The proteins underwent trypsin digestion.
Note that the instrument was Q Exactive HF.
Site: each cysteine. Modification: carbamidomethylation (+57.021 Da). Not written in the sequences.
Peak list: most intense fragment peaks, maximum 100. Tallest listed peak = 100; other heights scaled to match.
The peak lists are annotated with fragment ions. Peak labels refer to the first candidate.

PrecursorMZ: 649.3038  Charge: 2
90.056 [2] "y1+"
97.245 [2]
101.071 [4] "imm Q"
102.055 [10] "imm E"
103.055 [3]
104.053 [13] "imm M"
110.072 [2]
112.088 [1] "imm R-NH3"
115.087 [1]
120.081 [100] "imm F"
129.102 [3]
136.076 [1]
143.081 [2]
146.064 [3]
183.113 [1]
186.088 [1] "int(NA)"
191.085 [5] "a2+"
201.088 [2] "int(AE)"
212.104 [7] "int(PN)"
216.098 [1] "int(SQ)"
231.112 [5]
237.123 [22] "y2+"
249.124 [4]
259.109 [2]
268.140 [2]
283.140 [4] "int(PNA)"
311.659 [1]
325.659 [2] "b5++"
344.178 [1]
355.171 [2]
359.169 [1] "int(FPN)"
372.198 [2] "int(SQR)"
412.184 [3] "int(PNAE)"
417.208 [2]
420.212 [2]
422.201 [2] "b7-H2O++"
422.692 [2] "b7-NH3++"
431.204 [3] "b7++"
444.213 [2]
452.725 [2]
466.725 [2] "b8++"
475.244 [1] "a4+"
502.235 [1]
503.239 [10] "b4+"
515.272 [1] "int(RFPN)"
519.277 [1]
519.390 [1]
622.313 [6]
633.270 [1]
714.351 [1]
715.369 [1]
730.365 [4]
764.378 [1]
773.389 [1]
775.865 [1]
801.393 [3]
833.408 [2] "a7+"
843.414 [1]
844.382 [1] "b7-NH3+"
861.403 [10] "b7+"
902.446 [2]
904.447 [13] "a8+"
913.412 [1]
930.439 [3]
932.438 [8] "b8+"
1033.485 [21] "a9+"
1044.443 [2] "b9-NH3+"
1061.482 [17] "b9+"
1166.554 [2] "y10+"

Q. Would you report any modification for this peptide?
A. Modifications to report: none.

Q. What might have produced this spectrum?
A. MSQRFPNAEFA
Confidence: 99%
Also possible: n/a

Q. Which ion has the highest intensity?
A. The peak at m/z 120.081 is imm F: the immonium ion of phenylalanine.